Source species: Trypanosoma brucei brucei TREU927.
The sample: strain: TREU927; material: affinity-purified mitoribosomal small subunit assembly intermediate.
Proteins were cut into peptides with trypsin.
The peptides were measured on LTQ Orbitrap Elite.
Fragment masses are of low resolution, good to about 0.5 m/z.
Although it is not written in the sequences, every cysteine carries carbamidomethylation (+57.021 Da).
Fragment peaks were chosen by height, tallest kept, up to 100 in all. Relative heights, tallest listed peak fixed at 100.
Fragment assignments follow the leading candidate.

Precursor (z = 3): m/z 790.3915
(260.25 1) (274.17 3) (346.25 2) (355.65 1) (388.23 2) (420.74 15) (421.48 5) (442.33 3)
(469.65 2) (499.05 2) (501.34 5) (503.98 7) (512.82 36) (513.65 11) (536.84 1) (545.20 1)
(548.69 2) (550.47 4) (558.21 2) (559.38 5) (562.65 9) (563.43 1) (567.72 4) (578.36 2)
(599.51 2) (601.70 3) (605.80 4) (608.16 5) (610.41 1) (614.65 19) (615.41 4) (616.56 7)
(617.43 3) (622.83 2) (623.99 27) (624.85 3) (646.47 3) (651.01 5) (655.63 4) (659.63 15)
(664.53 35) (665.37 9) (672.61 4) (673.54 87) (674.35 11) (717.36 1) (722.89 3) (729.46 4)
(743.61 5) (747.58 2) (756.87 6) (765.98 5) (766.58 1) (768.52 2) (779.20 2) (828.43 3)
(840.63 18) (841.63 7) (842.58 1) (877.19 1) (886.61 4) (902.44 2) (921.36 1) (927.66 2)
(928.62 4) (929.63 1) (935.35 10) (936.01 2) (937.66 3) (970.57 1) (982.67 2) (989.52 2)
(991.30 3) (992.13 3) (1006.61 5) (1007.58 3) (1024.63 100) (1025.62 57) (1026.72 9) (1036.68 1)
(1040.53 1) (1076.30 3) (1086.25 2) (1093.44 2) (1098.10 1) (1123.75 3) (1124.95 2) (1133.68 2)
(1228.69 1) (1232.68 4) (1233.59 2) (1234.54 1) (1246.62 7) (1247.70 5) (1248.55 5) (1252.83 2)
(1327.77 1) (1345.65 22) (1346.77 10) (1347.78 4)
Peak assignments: 388.23: y3 +NVR; 501.34: y4 +L; 743.61: y6 +EI; 840.63: y7 +P; 420.74: y7++; 927.66: y8 +S; 1024.63: y9 +P; 512.82: y9++; 1123.75: y10 +V; 562.65: y10++; 1252.83: y11 +E; 442.33: b4; 729.46: b7 +TGE; 559.38: b11++; 1246.62: b12 +E; 623.99: b12++; 1345.65: b13 +V; 673.54: b13++; 935.35: b18++; 1006.61: y9-H2O; 768.52: b8-H2O; 664.53: b13-H2O++; 614.65: y5 or b12-H2O++; 841.63: y7 isotope; 1007.58: y9-H2O isotope; 1025.62: y9 isotope; 1247.70: b12 isotope; 1346.77: b13 isotope
Peptide candidates:
#1 LRGDTGEGDSEEVPSPEILNVR [99%]
Modified residues: none | Precursor mass error: +0.9 ppm | Explained intensity: 69% | Protein's organism: Trypanosoma brucei | Neutral mass: 2368.153 Da | Order not fixed by the main ion series: L1-D4, T5-E7, G8-E11, E17-I18, N20-R22